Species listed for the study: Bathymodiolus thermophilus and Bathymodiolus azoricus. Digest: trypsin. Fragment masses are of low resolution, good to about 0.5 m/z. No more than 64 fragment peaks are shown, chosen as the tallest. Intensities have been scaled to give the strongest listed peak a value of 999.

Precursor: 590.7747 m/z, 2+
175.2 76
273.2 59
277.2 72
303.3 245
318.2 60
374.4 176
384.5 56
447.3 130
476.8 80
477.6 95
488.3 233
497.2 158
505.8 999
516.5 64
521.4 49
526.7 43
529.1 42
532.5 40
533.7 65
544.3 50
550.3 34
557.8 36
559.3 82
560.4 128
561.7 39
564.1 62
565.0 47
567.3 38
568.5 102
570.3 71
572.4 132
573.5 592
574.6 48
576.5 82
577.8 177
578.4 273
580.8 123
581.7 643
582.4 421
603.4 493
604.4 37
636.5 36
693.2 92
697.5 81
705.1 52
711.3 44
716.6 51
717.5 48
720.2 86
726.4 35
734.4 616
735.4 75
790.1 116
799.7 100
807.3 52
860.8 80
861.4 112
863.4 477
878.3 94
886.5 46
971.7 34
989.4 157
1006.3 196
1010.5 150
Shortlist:
* GLFEMDNAQR (0.99)
Calculated monoisotopic mass: 1179.5343 Da
Error: +0.5 ppm
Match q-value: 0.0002
Measured neutral mass: 1179.535 Da
Stretches of unproven order: G1-L2
Annotation: 175.2 = y1; 303.3 = y2; 318.2 = b3; 374.4 = y3; 447.3 = b4; 488.3 = y4; 505.8 = y8^2+; 550.3 = a5; 560.4 = b5-H2O; 578.4 = b5; 581.7 = p-H2O^2+; 603.4 = y5; 604.4 = y5 isotope; 693.2 = b6; 734.4 = y6; 735.4 = y6 isotope; 807.3 = b7; 861.4 = b8-NH3; 863.4 = y7; 878.3 = b8; 989.4 = b9-NH3; 1006.3 = b9; 1010.5 = y8